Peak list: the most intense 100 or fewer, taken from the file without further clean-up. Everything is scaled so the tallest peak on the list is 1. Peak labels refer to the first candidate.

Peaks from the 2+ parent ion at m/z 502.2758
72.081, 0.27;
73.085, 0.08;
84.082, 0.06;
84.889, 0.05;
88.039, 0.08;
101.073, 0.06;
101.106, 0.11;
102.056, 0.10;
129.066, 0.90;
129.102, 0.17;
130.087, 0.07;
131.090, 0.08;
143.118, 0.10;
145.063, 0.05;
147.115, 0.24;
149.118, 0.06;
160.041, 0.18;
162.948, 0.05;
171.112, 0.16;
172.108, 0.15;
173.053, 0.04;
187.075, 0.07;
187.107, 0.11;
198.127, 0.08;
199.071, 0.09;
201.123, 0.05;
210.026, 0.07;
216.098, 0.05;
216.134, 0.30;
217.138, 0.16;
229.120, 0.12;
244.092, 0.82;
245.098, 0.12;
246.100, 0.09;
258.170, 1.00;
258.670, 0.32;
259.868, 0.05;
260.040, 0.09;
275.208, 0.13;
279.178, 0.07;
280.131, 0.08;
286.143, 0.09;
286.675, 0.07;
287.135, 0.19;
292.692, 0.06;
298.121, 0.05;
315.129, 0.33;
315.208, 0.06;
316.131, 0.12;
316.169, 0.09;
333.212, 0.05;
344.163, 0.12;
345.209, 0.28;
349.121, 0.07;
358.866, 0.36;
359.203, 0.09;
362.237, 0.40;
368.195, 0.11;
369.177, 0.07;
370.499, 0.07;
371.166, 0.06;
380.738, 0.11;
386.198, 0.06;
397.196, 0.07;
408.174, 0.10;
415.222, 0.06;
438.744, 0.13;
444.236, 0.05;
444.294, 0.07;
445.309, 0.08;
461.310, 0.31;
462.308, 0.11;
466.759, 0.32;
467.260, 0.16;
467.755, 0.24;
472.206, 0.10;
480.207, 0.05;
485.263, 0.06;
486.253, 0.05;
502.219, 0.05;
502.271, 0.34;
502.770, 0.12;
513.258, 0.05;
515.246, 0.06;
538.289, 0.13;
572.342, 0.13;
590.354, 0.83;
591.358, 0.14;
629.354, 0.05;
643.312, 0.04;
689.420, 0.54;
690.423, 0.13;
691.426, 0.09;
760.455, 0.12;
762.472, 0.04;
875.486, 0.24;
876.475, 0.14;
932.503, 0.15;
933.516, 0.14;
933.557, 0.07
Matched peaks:
147.115: y1 +K
275.208: y2 +K
362.237: y3 +S
461.310: y4 +V
590.354: y5 +E
689.420: y6 +V
345.209: y6++
760.455: y7 +A
380.738: y7++
875.486: y8 +D
932.503: y9 +G
466.759: y9++
129.066: b2 +AG
244.092: b3 +D
315.129: b4 +A
129.102: y1-H2O
130.087: y1-NH3
572.342: y5-H2O
286.675: y5-H2O++
216.098: a3
287.135: a4
502.271: parent++
143.118: AV-CO internal
171.112: AV internal
187.107: VS internal
201.123: VE-CO internal
216.134: SK internal
229.120: VE internal
72.081: immonium V
84.082: immonium K-NH3
88.039: immonium D
102.056: immonium E
245.098: b3 iso1
316.131: b4 iso1
467.260: y9++ iso1
502.770: parent++ iso1
591.358: y5 iso1
690.423: y6 iso1
691.426: y6 iso2
Shortlist:
  AGDAVEVSKK	99%
Elemental formula: C42H74N12O16; Precursor error: +2.5 ppm; Explained intensity: 58%; From protein: Mitochondrial import receptor subunit TOM9-2 (TOM9-2, Q9FNC9); Residues: 35-44; Species: Arabidopsis thaliana; Neutral mass: 1002.537 Da; Specificity: one end was not made by the enzyme

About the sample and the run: Sample from Arabidopsis thaliana. Conditions of this sample: material: mitochondria; extract: 2D blue native/SDS-PAGE gel spot, in-gel tryptic digest. The sample was digested using trypsin. Measured on 6550 iFunnel Q-TOF LC/MS.